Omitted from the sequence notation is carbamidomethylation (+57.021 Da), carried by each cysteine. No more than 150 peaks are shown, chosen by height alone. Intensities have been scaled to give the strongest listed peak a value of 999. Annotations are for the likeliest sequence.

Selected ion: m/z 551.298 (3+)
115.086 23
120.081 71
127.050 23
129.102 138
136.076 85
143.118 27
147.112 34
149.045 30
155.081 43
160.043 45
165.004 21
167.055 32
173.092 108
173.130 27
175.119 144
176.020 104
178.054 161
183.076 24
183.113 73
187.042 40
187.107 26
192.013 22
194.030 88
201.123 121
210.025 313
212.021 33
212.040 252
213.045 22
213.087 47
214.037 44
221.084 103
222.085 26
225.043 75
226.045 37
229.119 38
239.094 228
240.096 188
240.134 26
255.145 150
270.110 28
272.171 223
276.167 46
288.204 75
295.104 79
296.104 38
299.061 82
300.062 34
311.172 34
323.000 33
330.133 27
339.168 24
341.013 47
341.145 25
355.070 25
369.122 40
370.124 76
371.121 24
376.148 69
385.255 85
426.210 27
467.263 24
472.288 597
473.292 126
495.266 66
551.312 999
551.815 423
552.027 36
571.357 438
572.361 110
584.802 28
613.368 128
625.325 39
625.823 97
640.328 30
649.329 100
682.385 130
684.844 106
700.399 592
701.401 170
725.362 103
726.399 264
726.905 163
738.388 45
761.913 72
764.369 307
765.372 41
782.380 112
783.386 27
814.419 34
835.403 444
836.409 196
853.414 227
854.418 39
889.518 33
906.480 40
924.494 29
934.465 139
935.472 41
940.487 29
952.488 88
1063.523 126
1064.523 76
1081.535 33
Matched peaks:
155.081 int(PG)
173.092 a2+
173.130 int(SL-CO)
175.119 y1+
183.076 b2-H2O+
183.113 int(SL-H2O)
187.107 int(VS)
201.123 int(SL)
229.119 int(VE)
255.145 y2-NH3+
270.110 int(PGD)
272.171 y2+
339.168 b4-H2O+
341.145 int(PGDA)
385.255 y3+
426.210 int(RPGD)
472.288 y4+
473.292 y4+ iso1
495.266 b5-H2O+
571.357 y5+
572.361 y5+ iso1
682.385 y6-H2O+
700.399 y6+
701.401 y6+ iso1
726.399 y14++
726.905 y14++ iso1
761.913 y15++
764.369 b8-H2O+
765.372 b8-H2O+ iso1
782.380 b8+
783.386 b8+ iso1
835.403 b9-H2O+
836.409 b9-H2O+ iso1
853.414 b9+
854.418 b9+ iso1
924.494 a10+
934.465 b10-H2O+
935.472 b10-H2O+ iso1
952.488 b10+
1063.523 b11-H2O+
1064.523 b11-H2O+ iso1
1081.535 b11+
First choice: EAGVRPGDAVEVSLPR
Certainty: 99%
Modified residues: none
Molecular formula: C70H118N22O24
Share of listed intensity explained: 52%
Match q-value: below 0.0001
From protein: Pyochelin synthetase PchE (pchE, G3XCV2)
Location: 598-613
Protein's organism: Pseudomonas aeruginosa
Precursor neutral mass: 1650.872 Da
Order not fixed by the main ion series: G3-D8

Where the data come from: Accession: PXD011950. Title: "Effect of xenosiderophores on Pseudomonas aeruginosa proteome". The sample derives from Pseudomonas aeruginosa PAO1. The sample: strain: PAO1; material: cell lysate; medium: iron-starvation medium. Digestion was done with trypsin. Analysis was carried out on Q Exactive.